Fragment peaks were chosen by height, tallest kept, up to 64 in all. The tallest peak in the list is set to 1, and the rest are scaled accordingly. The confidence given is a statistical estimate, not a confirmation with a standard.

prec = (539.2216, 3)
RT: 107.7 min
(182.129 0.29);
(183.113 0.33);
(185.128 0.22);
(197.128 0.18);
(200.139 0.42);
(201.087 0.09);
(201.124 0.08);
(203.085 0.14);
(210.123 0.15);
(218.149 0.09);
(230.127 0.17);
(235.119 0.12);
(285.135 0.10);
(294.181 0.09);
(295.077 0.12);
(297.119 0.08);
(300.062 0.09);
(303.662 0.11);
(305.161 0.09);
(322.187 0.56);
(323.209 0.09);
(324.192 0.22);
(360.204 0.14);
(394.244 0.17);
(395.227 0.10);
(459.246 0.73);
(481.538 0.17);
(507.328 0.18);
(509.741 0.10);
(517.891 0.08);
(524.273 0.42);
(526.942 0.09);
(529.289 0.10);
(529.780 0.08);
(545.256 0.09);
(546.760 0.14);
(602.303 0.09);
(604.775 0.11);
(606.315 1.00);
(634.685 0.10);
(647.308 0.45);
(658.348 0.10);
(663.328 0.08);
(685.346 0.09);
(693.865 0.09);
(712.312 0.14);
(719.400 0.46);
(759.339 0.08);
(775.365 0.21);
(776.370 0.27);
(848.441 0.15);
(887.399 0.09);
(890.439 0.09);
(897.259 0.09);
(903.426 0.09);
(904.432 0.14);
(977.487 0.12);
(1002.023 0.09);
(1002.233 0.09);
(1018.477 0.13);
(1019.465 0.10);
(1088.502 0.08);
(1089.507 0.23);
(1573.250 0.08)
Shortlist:
  M(ox)M(ox)NDDEELFHFR | 99%
Modifications: oxidation on M1 and oxidation on M2; Mass error: -0.8 ppm; Observed mass: 1614.643 Da; Residues whose order the peaks leave open: N3-D4, F11-R12
Identified fragments: 322.19 -> y2 | 459.25 -> y3 | 230.13 -> y3++ | 606.32 -> y4 | 303.66 -> y4++ | 719.40 -> y5 | 360.20 -> y5++ | 848.44 -> y6 | 977.49 -> y7 | 546.76 -> y8++ | 295.08 -> b2 | 897.26 -> b7 | 305.16 -> y2-NH3 | 517.89 -> p-CH4SO+++
Looks chimeric with: QVLALANQQGMHFR [z=3] - 647.31 -> y5 | 775.37 -> y6 | 903.43 -> y7 | 1088.50 -> y9

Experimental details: The sample material stems from Chlorobaculum tepidum TLS. The sample: material: whole cell lysate; time: 40 hours post incubation. For digestion, trypsin was used. Peptides were fragmented with HCD.